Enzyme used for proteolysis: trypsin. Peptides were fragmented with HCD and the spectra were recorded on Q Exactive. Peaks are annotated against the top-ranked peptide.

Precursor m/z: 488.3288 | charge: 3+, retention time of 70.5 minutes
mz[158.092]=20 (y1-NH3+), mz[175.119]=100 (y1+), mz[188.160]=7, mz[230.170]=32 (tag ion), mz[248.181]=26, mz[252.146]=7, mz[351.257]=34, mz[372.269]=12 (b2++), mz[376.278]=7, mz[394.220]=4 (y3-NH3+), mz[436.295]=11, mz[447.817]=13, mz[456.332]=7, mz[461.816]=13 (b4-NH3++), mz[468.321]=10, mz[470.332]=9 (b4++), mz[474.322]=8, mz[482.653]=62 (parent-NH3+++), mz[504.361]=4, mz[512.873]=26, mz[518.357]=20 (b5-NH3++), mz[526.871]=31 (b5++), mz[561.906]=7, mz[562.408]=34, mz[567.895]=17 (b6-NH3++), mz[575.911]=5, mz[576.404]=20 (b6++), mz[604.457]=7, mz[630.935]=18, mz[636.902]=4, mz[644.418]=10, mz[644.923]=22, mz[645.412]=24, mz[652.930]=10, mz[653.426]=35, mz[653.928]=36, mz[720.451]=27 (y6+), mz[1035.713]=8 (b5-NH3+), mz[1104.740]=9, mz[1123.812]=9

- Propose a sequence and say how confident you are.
  (+229.16)-K(+229.16)RPVIVHR (99%)

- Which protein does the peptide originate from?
  Threonine--tRNA ligase 1, cytoplasmic (TARS1, P26639), residues 584 to 591.

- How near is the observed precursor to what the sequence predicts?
  The calculated m/z is 488.3293, so the error is -1.1 ppm.

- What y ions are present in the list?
  y1 and y6.

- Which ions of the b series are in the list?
  b2, b4, b5 and b6.